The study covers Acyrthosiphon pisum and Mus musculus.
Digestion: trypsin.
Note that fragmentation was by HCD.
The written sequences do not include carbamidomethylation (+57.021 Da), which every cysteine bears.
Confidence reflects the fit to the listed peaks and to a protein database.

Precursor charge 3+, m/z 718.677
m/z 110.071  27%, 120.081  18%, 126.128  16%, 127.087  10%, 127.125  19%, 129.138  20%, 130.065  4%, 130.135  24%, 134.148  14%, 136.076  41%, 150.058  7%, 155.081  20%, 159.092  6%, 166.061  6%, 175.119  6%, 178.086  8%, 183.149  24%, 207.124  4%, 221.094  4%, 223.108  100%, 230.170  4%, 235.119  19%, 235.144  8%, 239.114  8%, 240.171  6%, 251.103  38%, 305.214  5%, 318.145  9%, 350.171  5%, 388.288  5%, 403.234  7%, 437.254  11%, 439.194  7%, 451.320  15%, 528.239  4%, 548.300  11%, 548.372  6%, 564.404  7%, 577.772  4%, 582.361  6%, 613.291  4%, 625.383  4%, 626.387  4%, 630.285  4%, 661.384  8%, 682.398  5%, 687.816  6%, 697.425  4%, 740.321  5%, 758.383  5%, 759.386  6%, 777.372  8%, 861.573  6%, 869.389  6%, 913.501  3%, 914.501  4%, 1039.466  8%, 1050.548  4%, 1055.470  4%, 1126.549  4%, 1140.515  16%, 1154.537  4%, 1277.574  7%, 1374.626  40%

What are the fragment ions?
[(150.058, "y1 +M"), (221.094, "y2 +A"), (777.372, "y6"), (1039.466, "y8 +FD"), (1140.515, "y9 +T"), (1277.574, "y10 +H"), (1374.626, "y11 +P"), (687.816, "y11++"), (251.103, "b2 +SY"), (350.171, "b3 +V"), (630.285, "y10-H2O++"), (223.108, "a2"), (127.087, "int. GP-CO"), (155.081, "int. GP"), (207.124, "int. PH-CO"), (235.119, "int. PH"), (239.114, "int. HT"), (318.145, "int. YGP"), (110.071, "Imm-H"), (120.081, "Imm-F"), (136.076, "Imm-Y"), (159.092, "Imm-W")]

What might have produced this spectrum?
SYVYGPIPHTFDRDWVAM
Assignment confidence: 99%
Next best: none close